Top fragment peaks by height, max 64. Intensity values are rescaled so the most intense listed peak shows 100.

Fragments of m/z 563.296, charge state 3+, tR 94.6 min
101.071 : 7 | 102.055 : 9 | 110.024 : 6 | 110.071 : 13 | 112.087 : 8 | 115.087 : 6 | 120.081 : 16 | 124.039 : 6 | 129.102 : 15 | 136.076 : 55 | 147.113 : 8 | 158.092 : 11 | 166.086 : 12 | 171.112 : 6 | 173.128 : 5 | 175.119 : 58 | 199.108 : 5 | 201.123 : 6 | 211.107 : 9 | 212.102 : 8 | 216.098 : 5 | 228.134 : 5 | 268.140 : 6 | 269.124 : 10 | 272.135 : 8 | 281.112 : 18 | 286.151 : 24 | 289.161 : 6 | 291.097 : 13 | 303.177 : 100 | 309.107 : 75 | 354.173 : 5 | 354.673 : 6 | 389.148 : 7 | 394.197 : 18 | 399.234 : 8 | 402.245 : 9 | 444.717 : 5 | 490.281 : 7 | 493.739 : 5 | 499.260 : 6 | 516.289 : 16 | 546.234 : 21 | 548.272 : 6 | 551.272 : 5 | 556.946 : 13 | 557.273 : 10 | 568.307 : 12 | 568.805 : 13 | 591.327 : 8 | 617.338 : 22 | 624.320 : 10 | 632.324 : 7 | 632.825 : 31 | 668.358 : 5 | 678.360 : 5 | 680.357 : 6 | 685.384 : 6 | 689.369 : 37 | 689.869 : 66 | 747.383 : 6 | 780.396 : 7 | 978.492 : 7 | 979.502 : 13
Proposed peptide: KSLELNPNNSTAMLR - 0.90
PTMs: none
Molecular formula: C70H122N22O24S
Share of listed intensity explained: 15%
Backbone bonds with an ion: 6 of 14
Species: Homo sapiens
Neutral mass: 1686.866 Da
What each peak is:
y1 175.119
y4 490.281
y5 591.327
y6 678.360
y14++ 780.396
b6 685.384
y1-NH3 158.092
y8-H2O++ 444.717
y9-NH3++ 493.739
b2-NH3 199.108
b6-NH3 668.358
E immonium 102.055
R-NH3 immonium 112.087

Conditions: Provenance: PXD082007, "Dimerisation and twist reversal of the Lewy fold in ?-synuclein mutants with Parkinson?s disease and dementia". The sample was sourced from Homo sapiens. Sample details: material: brain; extract: sarkosyl-insoluble fraction; clinical group: Parkinson's disease; method: label-free LC-MS/MS, Q Exactive Plus. Enzyme used for proteolysis: trypsin. Fragmentation = HCD.